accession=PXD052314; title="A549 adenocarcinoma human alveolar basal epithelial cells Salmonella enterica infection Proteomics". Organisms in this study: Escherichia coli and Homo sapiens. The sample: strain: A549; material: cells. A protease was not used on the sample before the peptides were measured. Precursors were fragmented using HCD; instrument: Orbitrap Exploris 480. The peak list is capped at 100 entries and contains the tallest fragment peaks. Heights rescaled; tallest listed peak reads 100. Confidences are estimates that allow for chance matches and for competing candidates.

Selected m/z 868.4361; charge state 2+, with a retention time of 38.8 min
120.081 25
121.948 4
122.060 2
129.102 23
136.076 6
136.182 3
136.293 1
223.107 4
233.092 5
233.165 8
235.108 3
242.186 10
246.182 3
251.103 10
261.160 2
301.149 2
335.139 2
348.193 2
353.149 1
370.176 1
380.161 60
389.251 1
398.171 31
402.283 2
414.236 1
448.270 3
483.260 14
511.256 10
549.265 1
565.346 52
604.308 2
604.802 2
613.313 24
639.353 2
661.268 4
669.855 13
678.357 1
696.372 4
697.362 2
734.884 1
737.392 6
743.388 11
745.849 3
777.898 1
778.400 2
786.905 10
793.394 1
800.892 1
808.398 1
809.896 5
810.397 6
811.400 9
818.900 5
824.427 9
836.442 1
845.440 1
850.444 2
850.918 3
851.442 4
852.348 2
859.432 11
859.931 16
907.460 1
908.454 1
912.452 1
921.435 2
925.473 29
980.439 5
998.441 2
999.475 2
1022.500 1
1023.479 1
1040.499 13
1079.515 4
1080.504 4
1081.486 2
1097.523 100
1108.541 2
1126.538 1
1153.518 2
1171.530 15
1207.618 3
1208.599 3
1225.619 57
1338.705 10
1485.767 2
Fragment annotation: immonium F 120.08, immonium Y 136.08, a2 223.11, b2-H2O 233.09, internal-FI-CO 233.17, internal-SF 235.11, internal-IK 242.19, y2 246.18, b2 251.10, internal-FI 261.16, internal-KGD 301.15, internal-SFI 348.19, a3 370.18, b3-H2O 380.16, b3 398.17, y3 402.28, internal-IKGD 414.24, internal-YRK 448.27, a4 483.26, b4 511.26, y10²⁺ 549.27, y4 565.35, y11-H2O²⁺ 604.31, y11-NH3²⁺ 604.80, y11²⁺ 613.31, b5 639.35, y12²⁺ 669.86, b6-H2O 678.36, b6 696.37, y6 737.39, y13²⁺ 743.39, b13²⁺ 745.85, y14-H2O²⁺ 777.90, y14-H2O²⁺ 13C 778.40, y14²⁺ 786.91, b7-H2O 793.39, b14-H2O²⁺ 800.89, b14²⁺ 809.90, b14²⁺ 13C 810.40, b7 811.40, y7 824.43, parent-H2O²⁺ 859.43, parent-NH3²⁺ 859.93, y8-H2O 907.46, y8-NH3 908.45, b8 912.45, y8 925.47, b9 999.48, y9-H2O 1022.50, y9-NH3 1023.48, y9 1040.50, y10-H2O 1079.52, y10-NH3 1080.50, y10 1097.52, b11-H2O 1153.52, b11 1171.53, y11-H2O 1207.62, y11-NH3 1208.60, y11 1225.62, y12 1338.71, y13 1485.77
Suggested sequence: YSFIKGDTSGDYRKV (prob. 99%)
Modifications: none | Calculated mass: 1734.8577 Da | Precursor mass error: -0.0 ppm | Cleavages seen: 13 of 14 | Protein match: Annexin A4 (ANXA4, P09525) | Residues: 296-310 | Protein's organism: Homo sapiens | Measured neutral mass: 1734.858 Da